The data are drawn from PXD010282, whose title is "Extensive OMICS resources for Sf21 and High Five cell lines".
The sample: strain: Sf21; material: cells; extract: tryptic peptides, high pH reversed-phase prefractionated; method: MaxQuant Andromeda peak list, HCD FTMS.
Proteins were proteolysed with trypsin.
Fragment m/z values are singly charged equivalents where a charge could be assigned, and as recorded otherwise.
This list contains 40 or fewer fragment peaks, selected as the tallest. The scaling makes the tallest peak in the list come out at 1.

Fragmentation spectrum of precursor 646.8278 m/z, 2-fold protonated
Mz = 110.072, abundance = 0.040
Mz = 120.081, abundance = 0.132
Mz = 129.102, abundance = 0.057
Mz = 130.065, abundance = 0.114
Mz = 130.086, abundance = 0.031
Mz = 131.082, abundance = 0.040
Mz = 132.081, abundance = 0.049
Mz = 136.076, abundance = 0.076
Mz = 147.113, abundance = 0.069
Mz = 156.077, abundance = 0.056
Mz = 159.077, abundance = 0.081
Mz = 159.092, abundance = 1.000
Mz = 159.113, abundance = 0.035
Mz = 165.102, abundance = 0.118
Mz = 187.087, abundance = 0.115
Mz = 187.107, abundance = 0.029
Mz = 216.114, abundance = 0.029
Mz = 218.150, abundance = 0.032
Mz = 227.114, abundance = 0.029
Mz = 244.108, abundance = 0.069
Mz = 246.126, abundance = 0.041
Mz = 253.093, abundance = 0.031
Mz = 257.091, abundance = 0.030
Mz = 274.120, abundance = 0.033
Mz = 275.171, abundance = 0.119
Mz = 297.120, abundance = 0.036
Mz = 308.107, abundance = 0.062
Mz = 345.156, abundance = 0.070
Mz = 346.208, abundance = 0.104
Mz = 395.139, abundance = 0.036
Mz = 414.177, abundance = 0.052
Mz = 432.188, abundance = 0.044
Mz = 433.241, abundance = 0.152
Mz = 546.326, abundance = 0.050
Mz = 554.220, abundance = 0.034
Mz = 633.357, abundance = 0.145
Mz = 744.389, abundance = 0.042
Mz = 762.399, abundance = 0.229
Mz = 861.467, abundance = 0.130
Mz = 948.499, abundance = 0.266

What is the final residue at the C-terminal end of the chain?
Lysine (K)

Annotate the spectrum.
y1 +K = 147.11, y2 +A = 218.15, y3 +G = 275.17, y4 +A = 346.21, y5 +S = 433.24, y6 +L = 546.33, y7 +S = 633.36, y8 +E = 762.40, y9 +V = 861.47, y10 +S = 948.50, b2 +TG = 159.08, b3 +W = 345.16, b4 +S = 432.19, y1-H2O = 129.10, y1-NH3 = 130.09, y8-H2O = 744.39, b4-H2O = 414.18, a2 = 131.08, SV-CO internal = 159.11, SV internal = 187.11, GW-CO internal = 216.11, GW internal = 244.11, WS internal = 274.12, Imm-W = 159.09

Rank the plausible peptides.
TGWSVESLSAGAK
Chance of being right: 99%
Runners-up: none in contention